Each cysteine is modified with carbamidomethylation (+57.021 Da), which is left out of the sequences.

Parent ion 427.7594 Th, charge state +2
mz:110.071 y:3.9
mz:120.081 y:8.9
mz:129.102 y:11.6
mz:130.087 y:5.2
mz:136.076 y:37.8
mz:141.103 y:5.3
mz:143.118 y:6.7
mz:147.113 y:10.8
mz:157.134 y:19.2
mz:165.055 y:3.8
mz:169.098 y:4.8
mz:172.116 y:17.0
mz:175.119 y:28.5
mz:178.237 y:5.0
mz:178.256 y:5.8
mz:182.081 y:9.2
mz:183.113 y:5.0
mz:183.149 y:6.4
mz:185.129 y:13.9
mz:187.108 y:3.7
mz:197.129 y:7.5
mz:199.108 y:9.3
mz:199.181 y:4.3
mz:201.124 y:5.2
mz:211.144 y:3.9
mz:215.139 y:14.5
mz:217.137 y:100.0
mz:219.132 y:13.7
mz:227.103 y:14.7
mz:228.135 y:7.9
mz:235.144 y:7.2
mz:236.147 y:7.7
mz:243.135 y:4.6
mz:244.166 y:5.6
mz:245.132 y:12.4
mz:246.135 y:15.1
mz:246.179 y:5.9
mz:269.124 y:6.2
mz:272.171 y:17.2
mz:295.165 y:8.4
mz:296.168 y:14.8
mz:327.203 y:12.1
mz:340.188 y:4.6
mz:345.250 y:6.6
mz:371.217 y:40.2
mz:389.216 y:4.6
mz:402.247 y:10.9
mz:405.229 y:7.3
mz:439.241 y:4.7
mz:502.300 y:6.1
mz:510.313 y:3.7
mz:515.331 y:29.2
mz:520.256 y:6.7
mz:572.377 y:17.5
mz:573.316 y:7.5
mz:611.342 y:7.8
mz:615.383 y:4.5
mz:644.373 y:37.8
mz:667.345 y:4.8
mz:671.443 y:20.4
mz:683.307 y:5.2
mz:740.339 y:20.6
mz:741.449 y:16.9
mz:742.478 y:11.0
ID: LPEIINR
Chance of being right: 95%
Close rivals: nothing close
Mods: none
Formula: C38H67N11O11
Precursor error: +2.4 ppm
Intensity explained: 20%
Bonds covered: 5 of 6
Neutral mass: 853.504 Da
Order not fixed by the main ion series: I5-N6
Marked peaks: y1+ 175.119; y3+ 402.247; y4+ 515.331; y5+ 644.373; y6++ 371.217; b2+ 211.144; b3+ 340.188; a2+ 183.149
Apparently also in the isolation window: GRPQVEILVDR [z=3] - y3+ 389.216; b4+ 439.241; y4+ 502.300; y5+ 615.383

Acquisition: Species of origin: Moorella thermoacetica ATCC 39073. Recorded for this sample: strain: ATCC 39073. Protein cleavage by trypsin. Measured on Orbitrap Fusion Lumos (HCD).